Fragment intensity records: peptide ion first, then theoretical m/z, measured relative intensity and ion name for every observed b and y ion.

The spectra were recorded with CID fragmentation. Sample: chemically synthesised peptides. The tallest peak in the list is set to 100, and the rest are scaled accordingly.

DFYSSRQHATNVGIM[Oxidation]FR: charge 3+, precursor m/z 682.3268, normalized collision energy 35
m/z:235.115, I:24, annotation:y3++
m/z:263.103, I:10, annotation:b2
m/z:291.657, I:1, annotation:y4++
m/z:320.168, I:1, annotation:y5++
m/z:322.187, I:3, annotation:y2
m/z:426.166, I:5, annotation:b3
m/z:469.223, I:9, annotation:y3
m/z:477.247, I:2, annotation:y8++
m/z:511.228, I:55, annotation:b8++
m/z:513.198, I:5, annotation:b4
m/z:546.747, I:84, annotation:b9++
m/z:581.295, I:9, annotation:y10++
m/z:582.307, I:16, annotation:y4
m/z:597.270, I:38, annotation:b10++
m/z:600.230, I:3, annotation:b5
m/z:639.328, I:100, annotation:y5
m/z:645.325, I:35, annotation:y11++
m/z:654.292, I:85, annotation:b11++
m/z:703.826, I:65, annotation:b12++
m/z:723.375, I:11, annotation:y12++
m/z:732.337, I:19, annotation:b13++
m/z:738.397, I:25, annotation:y6
m/z:756.331, I:9, annotation:b6
m/z:766.891, I:22, annotation:y13++
m/z:788.879, I:16, annotation:b14++
m/z:810.407, I:76, annotation:y14++
m/z:852.440, I:31, annotation:y7
m/z:862.396, I:6, annotation:b15++
m/z:884.390, I:25, annotation:b7
m/z:891.939, I:77, annotation:y15++
m/z:935.931, I:3, annotation:b16++
m/z:953.487, I:51, annotation:y8
m/z:965.473, I:1, annotation:y16++
m/z:1021.449, I:19, annotation:b8
m/z:1024.524, I:19, annotation:y9
m/z:1092.486, I:6, annotation:b9
m/z:1161.583, I:1, annotation:y10
m/z:1193.533, I:1, annotation:b10
m/z:1289.642, I:1, annotation:y11
m/z:1307.576, I:1, annotation:b11
m/z:1406.645, I:1, annotation:b12
m/z:1445.743, I:1, annotation:y12
m/z:1463.666, I:1, annotation:b13
m/z:1576.750, I:1, annotation:b14

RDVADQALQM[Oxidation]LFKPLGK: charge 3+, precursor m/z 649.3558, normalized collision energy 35
m/z:186.106, I:1, annotation:b3++
m/z:204.134, I:6, annotation:y2
m/z:207.639, I:1, annotation:y4++
m/z:272.135, I:3, annotation:b2
m/z:279.138, I:1, annotation:b5++
m/z:317.218, I:4, annotation:y3
m/z:343.167, I:8, annotation:b6++
m/z:345.221, I:3, annotation:y6++
m/z:371.204, I:5, annotation:b3
m/z:378.685, I:15, annotation:b7++
m/z:401.763, I:5, annotation:y7++
m/z:414.271, I:61, annotation:y4
m/z:435.227, I:14, annotation:b8++
m/z:442.241, I:10, annotation:b4
m/z:475.281, I:9, annotation:y8++
m/z:499.257, I:17, annotation:b9++
m/z:539.310, I:16, annotation:y9++
m/z:542.366, I:31, annotation:y5
m/z:557.268, I:49, annotation:b5
m/z:572.774, I:52, annotation:b10++
m/z:595.852, I:23, annotation:y10++
m/z:631.370, I:33, annotation:y11++
m/z:685.326, I:37, annotation:b6
m/z:689.434, I:58, annotation:y6
m/z:695.400, I:25, annotation:y12++
m/z:702.851, I:7, annotation:b12++
m/z:756.363, I:100, annotation:b7
m/z:802.519, I:40, annotation:y7
m/z:815.424, I:7, annotation:b14++
m/z:869.448, I:67, annotation:b8
m/z:871.967, I:15, annotation:b15++
m/z:895.479, I:9, annotation:y16++
m/z:949.554, I:35, annotation:y8
m/z:997.506, I:27, annotation:b9
m/z:1077.613, I:16, annotation:y9
m/z:1144.542, I:9, annotation:b10
m/z:1190.697, I:4, annotation:y10
m/z:1257.626, I:8, annotation:b11
m/z:1261.734, I:1, annotation:y11
m/z:1389.792, I:1, annotation:y12
m/z:1404.694, I:12, annotation:b12
m/z:1504.819, I:1, annotation:y13
m/z:1532.789, I:1, annotation:b13
m/z:1575.856, I:1, annotation:y14

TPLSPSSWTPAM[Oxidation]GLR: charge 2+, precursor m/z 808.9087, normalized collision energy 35
m/z:288.203, I:1, annotation:y2
m/z:312.192, I:6, annotation:b3
m/z:345.224, I:3, annotation:y3
m/z:381.202, I:11, annotation:y7++
m/z:399.224, I:20, annotation:b4
m/z:474.242, I:1, annotation:y8++
m/z:492.260, I:2, annotation:y4
m/z:496.277, I:1, annotation:b5
m/z:561.274, I:1, annotation:y10++
m/z:563.297, I:1, annotation:y5
m/z:583.309, I:3, annotation:b6
m/z:609.800, I:27, annotation:y11++
m/z:653.316, I:16, annotation:y12++
m/z:660.350, I:43, annotation:y6
m/z:670.341, I:3, annotation:b7
m/z:709.858, I:3, annotation:y13++
m/z:758.385, I:8, annotation:y14++
m/z:761.397, I:29, annotation:y7
m/z:856.420, I:7, annotation:b8
m/z:947.477, I:17, annotation:y8
m/z:957.468, I:10, annotation:b9
m/z:1034.509, I:11, annotation:y9
m/z:1054.520, I:1, annotation:b10
m/z:1121.541, I:7, annotation:y10
m/z:1125.557, I:1, annotation:b11
m/z:1218.594, I:100, annotation:y11
m/z:1272.593, I:1, annotation:b12
m/z:1305.626, I:21, annotation:y12
m/z:1329.614, I:1, annotation:b13
m/z:1418.710, I:5, annotation:y13
m/z:1442.698, I:2, annotation:b14
m/z:1515.762, I:1, annotation:y14

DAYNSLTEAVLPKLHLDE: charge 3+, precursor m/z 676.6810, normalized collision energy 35
m/z:257.119, I:1, annotation:y4++
m/z:263.087, I:1, annotation:y2
m/z:350.135, I:4, annotation:b3
m/z:376.171, I:1, annotation:y3
m/z:426.235, I:2, annotation:y7++
m/z:464.178, I:3, annotation:b4
m/z:482.777, I:6, annotation:y8++
m/z:513.230, I:1, annotation:y4
m/z:532.311, I:1, annotation:y9++
m/z:551.210, I:3, annotation:b5
m/z:567.830, I:3, annotation:y10++
m/z:632.351, I:6, annotation:y11++
m/z:682.875, I:5, annotation:y12++
m/z:739.417, I:20, annotation:y13++
m/z:754.409, I:1, annotation:y6
m/z:758.406, I:1, annotation:b14++
m/z:765.341, I:1, annotation:b7
m/z:782.933, I:43, annotation:y14++
m/z:826.936, I:1, annotation:b15++
m/z:839.954, I:82, annotation:y15++
m/z:851.462, I:10, annotation:y7
m/z:883.478, I:2, annotation:b16++
m/z:894.384, I:1, annotation:b8
m/z:921.486, I:100, annotation:y16++
m/z:940.991, I:1, annotation:b17++
m/z:957.004, I:1, annotation:y17++
m/z:964.546, I:5, annotation:y8
m/z:965.421, I:2, annotation:b9
m/z:1063.615, I:1, annotation:y9
m/z:1064.490, I:2, annotation:b10
m/z:1134.652, I:1, annotation:y10
m/z:1177.573, I:1, annotation:b11
m/z:1263.694, I:1, annotation:y11
m/z:1364.742, I:1, annotation:y12